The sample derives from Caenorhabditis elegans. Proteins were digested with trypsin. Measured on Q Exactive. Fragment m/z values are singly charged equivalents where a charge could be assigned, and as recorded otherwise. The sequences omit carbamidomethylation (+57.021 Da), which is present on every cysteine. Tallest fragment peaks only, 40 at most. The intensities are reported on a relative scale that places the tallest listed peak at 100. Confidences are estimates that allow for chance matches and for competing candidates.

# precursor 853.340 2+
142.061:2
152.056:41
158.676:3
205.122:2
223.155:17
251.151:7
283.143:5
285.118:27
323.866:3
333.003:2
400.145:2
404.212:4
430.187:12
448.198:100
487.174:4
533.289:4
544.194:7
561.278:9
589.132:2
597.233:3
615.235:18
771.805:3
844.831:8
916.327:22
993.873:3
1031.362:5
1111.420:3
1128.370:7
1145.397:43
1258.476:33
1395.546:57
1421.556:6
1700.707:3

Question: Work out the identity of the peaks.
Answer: b3 at 448.198, y13 at 1395.546, y11 at 1145.397, y12 at 1258.476, y2 at 285.118, y9 at 916.327, y6 at 615.235, int(HI-28) at 223.155, b3-18 at 430.187, b4 at 561.278, prec-17(2+) at 844.831, y5 at 544.194, y11-17 at 1128.370, int(HI) at 251.151, b13 at 1421.556, a2 at 283.143, y10 at 1031.362, y4 at 487.174, y6-18 at 597.233, y14(2+) at 771.805, y3 at 400.145

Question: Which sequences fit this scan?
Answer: YFHINDGEDAGSDHE - 99%

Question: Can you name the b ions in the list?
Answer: b3, b4 and b13.

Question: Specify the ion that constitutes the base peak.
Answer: That peak, m/z 448.198, is b3: the first 3 residues (YFH), charge 1+.

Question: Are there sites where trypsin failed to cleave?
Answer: Missed cleavages: none.